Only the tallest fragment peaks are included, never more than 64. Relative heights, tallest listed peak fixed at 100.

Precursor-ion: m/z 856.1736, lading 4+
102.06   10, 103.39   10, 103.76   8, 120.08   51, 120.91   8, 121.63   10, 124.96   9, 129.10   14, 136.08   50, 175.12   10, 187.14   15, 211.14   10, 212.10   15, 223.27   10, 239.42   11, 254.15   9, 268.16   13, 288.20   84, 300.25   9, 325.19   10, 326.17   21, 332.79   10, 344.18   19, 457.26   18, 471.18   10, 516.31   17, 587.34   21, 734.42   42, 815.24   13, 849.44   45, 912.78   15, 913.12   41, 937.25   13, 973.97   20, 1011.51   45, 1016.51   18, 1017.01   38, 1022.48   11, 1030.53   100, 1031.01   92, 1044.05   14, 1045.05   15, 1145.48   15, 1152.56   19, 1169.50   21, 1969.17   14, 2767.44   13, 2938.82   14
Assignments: 102.06 -> a1; 120.08 -> Imm-F; 175.12 -> y1; 288.20 -> y2; 326.17 -> internal-PID; 516.31 -> y4; 587.34 -> y5; 734.42 -> y6; 849.44 -> y7; 973.97 -> b17 2+; 1030.53 -> b18 2+; 1044.05 -> y19 2+; 1152.56 -> y10
Best match: ETTRPFSNEC(cam)LGTTRPVIPIDSTDFALDIR
Assignment confidence: 0.90
Elemental formula: C148H237N41O50S; Mass error: -9.7 ppm; Matched intensity: 41%; Precursor neutral mass: 3420.665 Da; Order not fixed by the main ion series: E1-L11, G12-V17, P19-I20, D21-T23, L27-D28

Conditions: Origin (species): Macaca mulatta. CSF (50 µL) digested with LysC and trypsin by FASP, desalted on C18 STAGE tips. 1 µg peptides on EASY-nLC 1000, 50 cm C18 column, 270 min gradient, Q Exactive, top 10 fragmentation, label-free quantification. Conditions of this sample: material: cerebrospinal fluid. The protein sample was treated with trypsin for digestion. MS/MS on Q Exactive, fragmentation by HCD.